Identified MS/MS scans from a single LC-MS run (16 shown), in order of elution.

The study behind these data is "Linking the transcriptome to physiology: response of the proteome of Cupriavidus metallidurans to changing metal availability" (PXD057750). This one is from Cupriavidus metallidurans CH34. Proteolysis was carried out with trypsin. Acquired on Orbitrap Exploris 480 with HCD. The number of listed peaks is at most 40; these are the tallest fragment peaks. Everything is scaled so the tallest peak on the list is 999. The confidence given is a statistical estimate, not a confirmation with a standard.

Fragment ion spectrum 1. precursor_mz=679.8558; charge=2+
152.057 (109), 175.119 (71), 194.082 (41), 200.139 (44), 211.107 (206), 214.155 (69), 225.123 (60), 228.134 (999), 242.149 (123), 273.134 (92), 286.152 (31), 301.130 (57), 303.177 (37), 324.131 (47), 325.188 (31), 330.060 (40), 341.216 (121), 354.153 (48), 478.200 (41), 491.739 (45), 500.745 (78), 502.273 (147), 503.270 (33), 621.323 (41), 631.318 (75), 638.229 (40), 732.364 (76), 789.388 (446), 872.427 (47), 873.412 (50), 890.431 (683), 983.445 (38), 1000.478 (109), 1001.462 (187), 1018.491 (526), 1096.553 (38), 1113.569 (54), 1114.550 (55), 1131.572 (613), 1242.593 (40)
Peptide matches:
- VQIQTGTEAQQR	almost certain, 99%
Molecular formula: C55H95N19O21 | Monoisotopic mass: 1357.6950 Da | Share of listed intensity explained: 85%
Ion assignments: 175.119 is y1 | 303.177 is y2 | 502.273 is y4 | 631.318 is y5 | 732.364 is y6 | 789.388 is y7 | 890.431 is y8 | 1018.491 is y9 | 1131.572 is y10 | 228.134 is b2 | 341.216 is b3 | 286.152 is y2-NH3 | 872.427 is y8-H2O | 873.412 is y8-NH3 | 1000.478 is y9-H2O | 1001.462 is y9-NH3 | 500.745 is y9-H2O(2+) | 1113.569 is y10-H2O | 1114.550 is y10-NH3 | 211.107 is b2-NH3 | 200.139 is a2 | 214.155 is int. QI-CO | 242.149 is int. QI

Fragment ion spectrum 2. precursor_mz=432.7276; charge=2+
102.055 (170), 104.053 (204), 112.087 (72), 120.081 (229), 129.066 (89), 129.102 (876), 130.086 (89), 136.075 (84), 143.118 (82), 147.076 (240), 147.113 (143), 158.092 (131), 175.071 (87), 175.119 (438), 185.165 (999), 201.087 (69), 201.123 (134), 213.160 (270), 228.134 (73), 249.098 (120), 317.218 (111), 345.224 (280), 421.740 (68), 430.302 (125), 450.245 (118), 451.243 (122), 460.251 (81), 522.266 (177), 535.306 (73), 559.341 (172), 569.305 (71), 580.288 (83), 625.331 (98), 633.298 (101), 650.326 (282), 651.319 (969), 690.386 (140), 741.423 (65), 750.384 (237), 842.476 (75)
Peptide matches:
- SSMEIGIK	almost certain, 99%
Molecular formula: C36H65N9O13S | Monoisotopic mass: 863.4423 Da | Share of listed intensity explained: 29%
Ion assignments: 147.113 is y1 | 317.218 is y3 | 430.302 is y4 | 559.341 is y5 | 690.386 is y6 | 175.071 is b2 | 129.102 is y1-H2O | 130.086 is y1-NH3 | 147.076 is a2 | 102.055 is immonium E | 104.053 is immonium M

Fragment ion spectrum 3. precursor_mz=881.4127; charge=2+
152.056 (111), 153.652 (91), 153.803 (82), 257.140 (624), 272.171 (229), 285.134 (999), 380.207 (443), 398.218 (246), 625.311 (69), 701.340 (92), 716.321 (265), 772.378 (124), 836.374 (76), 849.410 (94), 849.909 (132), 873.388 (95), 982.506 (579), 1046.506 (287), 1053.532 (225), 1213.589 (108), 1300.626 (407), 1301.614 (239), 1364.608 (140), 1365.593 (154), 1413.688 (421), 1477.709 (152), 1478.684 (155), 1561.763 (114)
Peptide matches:
- HFISC(+57.02)APIAGSGGGM(+15.99)QR	highly likely, 90%
Molecular formula: C73H116N24O23S2 | Monoisotopic mass: 1760.8087 Da | Share of listed intensity explained: 66%
Ion assignments: 836.374 is y9 | 1046.506 is y11 | 1364.608 is y14 | 1477.709 is y15 | 285.134 is b2 | 398.218 is b3 | 716.321 is b6 | 982.506 is y11-CH4SO | 1413.688 is y15-CH4SO | 380.207 is b3-H2O | 257.140 is a2 | 849.410 is precursor-CH4SO(2+) | 849.909 is precursor-CH4SO(2+)+i

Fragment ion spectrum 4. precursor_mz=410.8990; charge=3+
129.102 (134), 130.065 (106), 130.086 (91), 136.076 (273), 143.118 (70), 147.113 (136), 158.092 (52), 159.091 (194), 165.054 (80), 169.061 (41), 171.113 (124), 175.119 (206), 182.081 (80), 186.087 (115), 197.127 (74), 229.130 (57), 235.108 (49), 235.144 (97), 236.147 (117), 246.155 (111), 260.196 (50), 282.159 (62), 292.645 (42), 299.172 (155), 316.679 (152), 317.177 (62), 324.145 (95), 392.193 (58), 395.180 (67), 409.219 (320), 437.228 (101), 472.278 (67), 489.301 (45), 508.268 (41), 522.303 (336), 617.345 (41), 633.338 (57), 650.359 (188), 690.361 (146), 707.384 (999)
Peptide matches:
- KGEQWLQTLK	highly likely, 90%
Molecular formula: C56H91N15O16 | Monoisotopic mass: 1229.6768 Da | Share of listed intensity explained: 16%
Ion assignments: 147.113 is y1 | 260.196 is y2 | 489.301 is y4 | 129.102 is y1-H2O | 130.086 is y1-NH3 | 472.278 is y4-NH3 | 236.147 is y4-H2O(2+) | 159.091 is immonium W

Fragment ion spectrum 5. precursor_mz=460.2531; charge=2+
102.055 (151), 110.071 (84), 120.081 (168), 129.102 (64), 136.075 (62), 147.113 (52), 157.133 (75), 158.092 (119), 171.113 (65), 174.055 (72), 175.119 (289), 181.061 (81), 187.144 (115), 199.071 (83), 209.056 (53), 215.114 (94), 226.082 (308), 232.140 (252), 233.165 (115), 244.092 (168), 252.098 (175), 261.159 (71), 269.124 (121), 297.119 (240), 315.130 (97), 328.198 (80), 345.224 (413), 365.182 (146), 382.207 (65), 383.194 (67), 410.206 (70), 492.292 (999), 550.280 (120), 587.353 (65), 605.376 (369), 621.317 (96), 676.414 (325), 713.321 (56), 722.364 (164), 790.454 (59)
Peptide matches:
- ENALFLGR	almost certain, 99%
Molecular formula: C41H66N12O12 | Monoisotopic mass: 918.4923 Da | Share of listed intensity explained: 71%
Ion assignments: 175.119 is y1 | 232.140 is y2 | 345.224 is y3 | 492.292 is y4 | 605.376 is y5 | 676.414 is y6 | 790.454 is y7 | 244.092 is b2 | 315.130 is b3 | 158.092 is y1-NH3 | 215.114 is y2-NH3 | 328.198 is y3-NH3 | 226.082 is b2-H2O | 297.119 is b3-H2O | 410.206 is b4-H2O | 102.055 is a1 | 171.113 is int. LG | 233.165 is int. LF-CO | 261.159 is int. LF | 120.081 is immonium F

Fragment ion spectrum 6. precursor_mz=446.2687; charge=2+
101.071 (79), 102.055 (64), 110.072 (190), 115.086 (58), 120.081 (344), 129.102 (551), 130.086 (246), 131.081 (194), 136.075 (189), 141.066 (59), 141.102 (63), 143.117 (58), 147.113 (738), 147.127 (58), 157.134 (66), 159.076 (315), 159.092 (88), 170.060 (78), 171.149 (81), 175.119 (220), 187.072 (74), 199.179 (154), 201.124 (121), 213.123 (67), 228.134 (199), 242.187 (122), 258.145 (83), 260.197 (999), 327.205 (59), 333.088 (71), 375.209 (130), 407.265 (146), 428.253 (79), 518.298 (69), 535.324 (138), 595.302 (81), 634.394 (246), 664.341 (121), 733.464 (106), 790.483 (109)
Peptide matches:
- TGVVQFIK	almost certain, 99%
Molecular formula: C42H70N10O11 | Monoisotopic mass: 890.5226 Da | Share of listed intensity explained: 69%
Ion assignments: 147.113 is y1 | 260.197 is y2 | 407.265 is y3 | 535.324 is y4 | 634.394 is y5 | 733.464 is y6 | 790.483 is y7 | 159.076 is b2 | 258.145 is b3 | 129.102 is y1-H2O | 130.086 is y1-NH3 | 242.187 is y2-H2O | 518.298 is y4-NH3 | 141.066 is b2-H2O | 131.081 is a2 | 228.134 is int. VQ | 327.205 is int. VVQ | 101.071 is immonium Q | 120.081 is immonium F

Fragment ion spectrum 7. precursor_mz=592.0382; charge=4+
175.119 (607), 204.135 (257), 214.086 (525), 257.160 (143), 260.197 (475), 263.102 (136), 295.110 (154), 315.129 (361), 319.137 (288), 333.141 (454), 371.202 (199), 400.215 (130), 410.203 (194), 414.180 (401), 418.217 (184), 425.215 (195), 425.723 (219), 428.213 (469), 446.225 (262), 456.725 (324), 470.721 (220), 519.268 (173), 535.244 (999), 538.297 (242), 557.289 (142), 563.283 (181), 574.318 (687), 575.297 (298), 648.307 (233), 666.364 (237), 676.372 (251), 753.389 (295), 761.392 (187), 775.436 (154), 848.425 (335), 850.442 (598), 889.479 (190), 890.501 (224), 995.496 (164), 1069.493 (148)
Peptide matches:
- HHGTHAEGIEIAFDPSQISYR	highly likely, 90%
Molecular formula: C104H153N31O33 | Monoisotopic mass: 2364.1247 Da | Share of listed intensity explained: 36%
Ion assignments: 175.119 is y1 | 425.215 is y3 | 538.297 is y4 | 666.364 is y5 | 753.389 is y6 | 850.442 is y7 | 425.723 is y7(2+) | 414.180 is b8(2+) | 470.721 is b9(2+) | 1069.493 is b10 | 535.244 is b10(2+) | 761.392 is y13-NH3(2+)
Probable co-eluting peptide: FM(+15.99)NVLMLDGK/2 at m/z 592.30, with 204.135 is y2 | 295.110 is b2 | 563.283 is y5 | 676.372 is y6 | 775.436 is y7 | 889.479 is y8

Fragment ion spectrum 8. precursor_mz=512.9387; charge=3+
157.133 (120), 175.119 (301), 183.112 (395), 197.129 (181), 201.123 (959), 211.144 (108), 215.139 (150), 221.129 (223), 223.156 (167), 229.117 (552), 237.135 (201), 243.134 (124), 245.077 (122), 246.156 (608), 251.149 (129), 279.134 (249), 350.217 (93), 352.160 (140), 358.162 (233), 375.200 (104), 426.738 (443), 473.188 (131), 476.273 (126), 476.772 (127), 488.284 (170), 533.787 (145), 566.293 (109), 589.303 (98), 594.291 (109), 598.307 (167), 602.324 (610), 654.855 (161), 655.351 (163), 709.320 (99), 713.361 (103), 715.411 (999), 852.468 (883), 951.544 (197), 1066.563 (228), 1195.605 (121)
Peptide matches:
- LDLEDVHLNIEAR	almost certain, 99%
Molecular formula: C66H109N19O23 | Monoisotopic mass: 1535.7944 Da | Share of listed intensity explained: 84%
Ion assignments: 175.119 is y1 | 246.156 is y2 | 375.200 is y3 | 488.284 is y4 | 602.324 is y5 | 715.411 is y6 | 852.468 is y7 | 426.738 is y7(2+) | 951.544 is y8 | 476.273 is y8(2+) | 1066.563 is y9 | 533.787 is y9(2+) | 1195.605 is y10 | 598.307 is y10(2+) | 654.855 is y11(2+) | 229.117 is b2 | 589.303 is y10-H2O(2+) | 201.123 is a2 | 215.139 is int. LE-CO | 223.156 is int. HL-CO | 237.135 is int. VH | 243.134 is int. LE | 245.077 is int. ED | 251.149 is int. HL | 350.217 is int. VHL | 352.160 is int. DVH | 358.162 is int. DLE | 473.188 is int. DLED | 476.772 is y8(2+)+i | 655.351 is y11(2+)+i

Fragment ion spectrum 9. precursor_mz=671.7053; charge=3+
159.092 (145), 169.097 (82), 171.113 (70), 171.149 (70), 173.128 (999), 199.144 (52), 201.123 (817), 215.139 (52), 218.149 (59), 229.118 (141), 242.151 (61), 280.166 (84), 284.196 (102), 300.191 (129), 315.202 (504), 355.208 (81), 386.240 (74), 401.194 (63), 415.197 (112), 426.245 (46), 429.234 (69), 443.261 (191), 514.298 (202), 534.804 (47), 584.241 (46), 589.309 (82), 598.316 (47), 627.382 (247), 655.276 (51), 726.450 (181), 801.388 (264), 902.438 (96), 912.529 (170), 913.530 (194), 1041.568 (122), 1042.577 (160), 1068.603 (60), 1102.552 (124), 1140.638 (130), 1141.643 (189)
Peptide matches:
- LGLVTLQSVSLTPDYAHAK	almost certain, 99%
Molecular formula: C91H149N23O28 | Monoisotopic mass: 2012.0942 Da | Share of listed intensity explained: 28%
Ion assignments: 218.149 is y2 | 355.208 is y3 | 426.245 is y4 | 589.309 is y5 | 801.388 is y7 | 401.194 is y7(2+) | 902.438 is y8 | 1102.552 is y10 | 171.113 is b2 | 284.196 is b3 | 201.123 is y2-NH3
Probable co-eluting peptide: TVVEWVLAGAPAK/2 at m/z 670.88, with 300.191 is b3 | 315.202 is y3 | 386.240 is y4 | 429.234 is b4 | 443.261 is y5 | 514.298 is y6 | 627.382 is y7 | 726.450 is y8 | 912.529 is y9 | 1041.568 is y10 | 1140.638 is y11

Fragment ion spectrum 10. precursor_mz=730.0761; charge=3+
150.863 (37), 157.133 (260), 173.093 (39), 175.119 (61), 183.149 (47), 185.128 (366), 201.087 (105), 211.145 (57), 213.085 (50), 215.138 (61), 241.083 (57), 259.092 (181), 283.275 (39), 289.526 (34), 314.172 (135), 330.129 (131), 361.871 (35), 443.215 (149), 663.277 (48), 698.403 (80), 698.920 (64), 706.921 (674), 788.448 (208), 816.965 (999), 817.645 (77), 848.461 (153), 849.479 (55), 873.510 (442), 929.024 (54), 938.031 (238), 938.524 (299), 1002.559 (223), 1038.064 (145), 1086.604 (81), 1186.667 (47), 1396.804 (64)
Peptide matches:
- LAEEIGYPLVVRPSYVLGGR	highly likely, 90%
Molecular formula: C101H162N26O28 | Monoisotopic mass: 2187.2052 Da | Share of listed intensity explained: 84%
Ion assignments: 175.119 is y1 | 848.461 is y8 | 706.921 is y13(2+) | 788.448 is y14(2+) | 816.965 is y15(2+) | 873.510 is y16(2+) | 938.031 is y17(2+) | 1002.559 is y18(2+) | 1038.064 is y19(2+) | 185.128 is b2 | 314.172 is b3 | 443.215 is b4 | 1086.604 is y10-NH3 | 698.403 is y13-NH3(2+) | 929.024 is y17-H2O(2+) | 157.133 is a2 | 173.093 is int. AE-CO | 183.149 is int. PL-CO | 201.087 is int. AE | 211.145 is int. PL | 241.083 is int. EE-H2O | 259.092 is int. EE | 330.129 is int. AEE

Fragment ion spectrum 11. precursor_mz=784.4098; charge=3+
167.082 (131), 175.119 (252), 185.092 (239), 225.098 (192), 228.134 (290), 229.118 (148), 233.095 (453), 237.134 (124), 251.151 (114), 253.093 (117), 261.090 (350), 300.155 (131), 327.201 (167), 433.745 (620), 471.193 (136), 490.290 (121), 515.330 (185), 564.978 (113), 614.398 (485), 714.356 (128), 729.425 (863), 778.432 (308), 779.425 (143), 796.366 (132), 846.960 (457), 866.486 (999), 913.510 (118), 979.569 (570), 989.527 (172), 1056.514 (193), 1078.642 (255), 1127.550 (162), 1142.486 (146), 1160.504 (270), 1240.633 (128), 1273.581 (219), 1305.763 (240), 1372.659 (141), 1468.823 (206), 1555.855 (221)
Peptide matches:
- EMIDAVHSYGGIVLHDVINIR	almost certain, 99%
Molecular formula: C104H167N29O31S | Monoisotopic mass: 2350.2104 Da | Share of listed intensity explained: 87%
Ion assignments: 175.119 is y1 | 515.330 is y4 | 614.398 is y5 | 729.425 is y6 | 866.486 is y7 | 433.745 is y7(2+) | 979.569 is y8 | 490.290 is y8(2+) | 1078.642 is y9 | 1305.763 is y12 | 1468.823 is y13 | 1555.855 is y14 | 778.432 is y14(2+) | 846.960 is y15(2+) | 989.527 is y18(2+) | 261.090 is b2 | 796.366 is b7 | 1160.504 is b11 | 1273.581 is b12 | 1372.659 is b13 | 471.193 is b4-H2O | 1142.486 is b11-H2O | 233.095 is a2 | 225.098 is int. HS | 228.134 is int. IN | 229.118 is int. ID | 237.134 is int. VH | 251.151 is int. LH | 253.093 is int. HD | 300.155 is int. IDA | 327.201 is int. VIN

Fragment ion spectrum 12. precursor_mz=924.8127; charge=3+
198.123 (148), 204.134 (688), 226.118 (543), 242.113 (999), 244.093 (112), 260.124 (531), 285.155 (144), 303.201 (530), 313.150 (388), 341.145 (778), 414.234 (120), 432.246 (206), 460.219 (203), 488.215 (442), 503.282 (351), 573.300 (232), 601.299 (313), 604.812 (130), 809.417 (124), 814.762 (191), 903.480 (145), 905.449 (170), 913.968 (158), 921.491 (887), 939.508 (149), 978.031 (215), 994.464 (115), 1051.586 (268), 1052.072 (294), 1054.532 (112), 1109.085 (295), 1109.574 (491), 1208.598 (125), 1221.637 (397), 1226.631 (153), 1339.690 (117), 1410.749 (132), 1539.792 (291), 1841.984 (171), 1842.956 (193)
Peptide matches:
- TASAPQDFLPFVRPNIDDATIAEVGK	highly likely, 90%
Molecular formula: C124H194N32O40 | Monoisotopic mass: 2771.4130 Da | Share of listed intensity explained: 69%
Ion assignments: 204.134 is y2 | 303.201 is y3 | 432.246 is y4 | 503.282 is y5 | 903.480 is y9 | 1841.984 is y17 | 921.491 is y17(2+) | 978.031 is y18(2+) | 1109.085 is y20(2+) | 1221.637 is y22(2+) | 260.124 is b3 | 414.234 is y4-H2O | 242.113 is b3-H2O | 313.150 is b4-H2O | 198.123 is int. PQ-CO | 226.118 is int. PQ | 244.093 is int. QD | 341.145 is int. PQD | 488.215 is int. PQDF | 601.299 is int. PQDFL

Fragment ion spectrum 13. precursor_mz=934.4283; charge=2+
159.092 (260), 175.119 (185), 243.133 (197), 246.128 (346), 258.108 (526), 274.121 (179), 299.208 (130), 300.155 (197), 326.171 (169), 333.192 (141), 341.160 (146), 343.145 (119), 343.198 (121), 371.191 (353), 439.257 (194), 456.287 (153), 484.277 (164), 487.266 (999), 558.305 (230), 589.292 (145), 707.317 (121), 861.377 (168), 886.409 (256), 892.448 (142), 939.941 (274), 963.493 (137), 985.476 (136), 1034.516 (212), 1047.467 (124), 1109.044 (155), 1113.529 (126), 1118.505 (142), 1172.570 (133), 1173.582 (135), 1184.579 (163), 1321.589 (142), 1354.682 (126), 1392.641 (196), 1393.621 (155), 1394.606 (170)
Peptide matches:
- IC(+57.02)SIFEAWGGADWEAR	highly likely, 90%
Molecular formula: C84H118N22O25S | Monoisotopic mass: 1866.8359 Da | Share of listed intensity explained: 21%
Ion assignments: 175.119 is y1 | 861.377 is y8 | 1047.467 is y9 | 1118.505 is y10 | 1394.606 is y12 | 274.121 is b2 | 343.145 is b3-H2O | 246.128 is a2 | 159.092 is immonium W
Probable co-eluting peptide: AGELLLGVGIPTDQHQGPMSEIAPGWK/3 at m/z 934.48, with 258.108 is b3 | 333.192 is y2 | 371.191 is b4 | 484.277 is b5 | 487.266 is y4 | 558.305 is y5 | 1172.570 is y11

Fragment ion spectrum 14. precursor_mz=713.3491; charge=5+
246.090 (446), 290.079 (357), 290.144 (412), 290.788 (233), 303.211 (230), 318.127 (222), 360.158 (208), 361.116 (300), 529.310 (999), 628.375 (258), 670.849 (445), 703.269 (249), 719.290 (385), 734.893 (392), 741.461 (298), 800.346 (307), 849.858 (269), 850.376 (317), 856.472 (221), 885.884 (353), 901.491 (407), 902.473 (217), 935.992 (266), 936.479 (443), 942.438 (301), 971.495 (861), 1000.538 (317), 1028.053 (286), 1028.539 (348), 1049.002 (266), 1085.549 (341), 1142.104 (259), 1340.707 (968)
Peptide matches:
- MNLEC(+57.02)AITSEMLDIAC(+57.02)EIKPQDVC(+57.02)LVPEKR	highly likely, 90%
Molecular formula: C149H252N40O50S5 | Monoisotopic mass: 3561.7010 Da | Share of listed intensity explained: 65%
Ion assignments: 303.211 is y2 | 529.310 is y4 | 628.375 is y5 | 741.461 is y6 | 901.491 is y7 | 1340.707 is y11 | 670.849 is y11(2+) | 734.893 is y12(2+) | 935.992 is y15(2+) | 971.495 is y16(2+) | 1028.053 is y17(2+) | 1085.549 is y18(2+) | 1142.104 is y19(2+) | 246.090 is b2 | 719.290 is b6 | 290.079 is int. EC(+57.02) | 318.127 is int. TSE | 360.158 is int. MLD | 361.116 is int. EC(+57.02)A

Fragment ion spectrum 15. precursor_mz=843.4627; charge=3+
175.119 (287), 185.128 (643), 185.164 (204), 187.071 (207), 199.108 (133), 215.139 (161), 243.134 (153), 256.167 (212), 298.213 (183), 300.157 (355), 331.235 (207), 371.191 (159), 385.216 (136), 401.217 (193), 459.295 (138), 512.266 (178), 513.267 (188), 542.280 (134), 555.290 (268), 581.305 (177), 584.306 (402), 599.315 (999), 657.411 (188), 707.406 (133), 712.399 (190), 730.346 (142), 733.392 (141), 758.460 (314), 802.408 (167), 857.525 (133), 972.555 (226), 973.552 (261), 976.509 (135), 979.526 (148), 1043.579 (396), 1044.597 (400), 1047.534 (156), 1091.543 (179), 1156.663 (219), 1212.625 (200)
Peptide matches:
- VIADQFGAPTTASLIADVTAQIVAR	highly likely, 90%
Molecular formula: C112H186N30O36 | Monoisotopic mass: 2527.3646 Da | Share of listed intensity explained: 31%
Ion assignments: 175.119 is y1 | 657.411 is y6 | 758.460 is y7 | 857.525 is y8 | 972.555 is y9 | 1043.579 is y10 | 1156.663 is y11 | 802.408 is b8 | 185.164 is a2 | 298.213 is int. LIA | 300.157 is int. IAD | 973.552 is y9+i

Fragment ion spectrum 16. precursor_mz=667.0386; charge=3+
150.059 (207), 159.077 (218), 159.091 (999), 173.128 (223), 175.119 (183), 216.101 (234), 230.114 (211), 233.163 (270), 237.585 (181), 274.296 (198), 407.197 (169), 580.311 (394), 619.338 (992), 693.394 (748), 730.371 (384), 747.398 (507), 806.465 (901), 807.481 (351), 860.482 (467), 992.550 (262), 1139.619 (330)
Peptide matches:
- SIIHELLWFLQGSTNIK	highly likely, 90%
Molecular formula: C94H147N23O25 | Monoisotopic mass: 1998.0938 Da | Share of listed intensity explained: 74%
Ion assignments: 619.338 is y6 | 747.398 is y7 | 860.482 is y8 | 580.311 is b5 | 693.394 is b6 | 806.465 is b7 | 992.550 is b8 | 1139.619 is b9 | 730.371 is y7-NH3 | 173.128 is a2 | 159.091 is immonium W